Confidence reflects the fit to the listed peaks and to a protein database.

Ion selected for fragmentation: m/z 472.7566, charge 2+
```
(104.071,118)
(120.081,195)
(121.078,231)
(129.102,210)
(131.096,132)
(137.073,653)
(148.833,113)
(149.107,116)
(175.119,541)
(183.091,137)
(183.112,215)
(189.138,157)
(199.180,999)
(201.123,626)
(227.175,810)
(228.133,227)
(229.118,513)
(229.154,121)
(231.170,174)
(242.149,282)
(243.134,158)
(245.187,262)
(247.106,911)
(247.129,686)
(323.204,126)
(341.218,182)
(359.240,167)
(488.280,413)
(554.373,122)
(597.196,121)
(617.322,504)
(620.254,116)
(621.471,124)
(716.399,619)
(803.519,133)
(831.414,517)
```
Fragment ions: 175.119 is y(1) +R, 359.240 is y(3) +LA, 488.280 is y(4) +E, 617.322 is y(5) +E, 716.399 is y(6) +V, 831.414 is y(7) +D, 229.118 is b(2) +LD, 201.123 is a(2)
Ranked matches:
#1 LDVEELAR | 99%
Monoisotopic mass: 943.4975 Da
Error: +1.3 ppm
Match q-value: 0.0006
Protein: Legumain prodomain domain-containing protein (LOC112276780, A0A2K1IGG4)
Protein positions: 305-312
Species: Physcomitrium patens

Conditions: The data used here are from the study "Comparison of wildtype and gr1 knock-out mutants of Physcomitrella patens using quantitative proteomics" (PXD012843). Organism of origin: Physcomitrium patens. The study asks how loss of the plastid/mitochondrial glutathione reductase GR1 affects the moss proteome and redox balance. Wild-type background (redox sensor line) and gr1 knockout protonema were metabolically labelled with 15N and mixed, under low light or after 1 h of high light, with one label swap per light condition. 15N metabolic labelling of protonema, mill homogenisation, SDS extraction, FASP tryptic digestion; nanoLC C18 50 cm gradient on Q Exactive Plus, positive mode, top-12 HCD data-dependent acquisition. Sample details: material: protonema; treatment: low light; mixed genotypes: wild type background (plastid roGFP2 sensor line) and gr1 knockout. Peptides were produced with trypsin as the protease. Method used for fragmentation: HCD.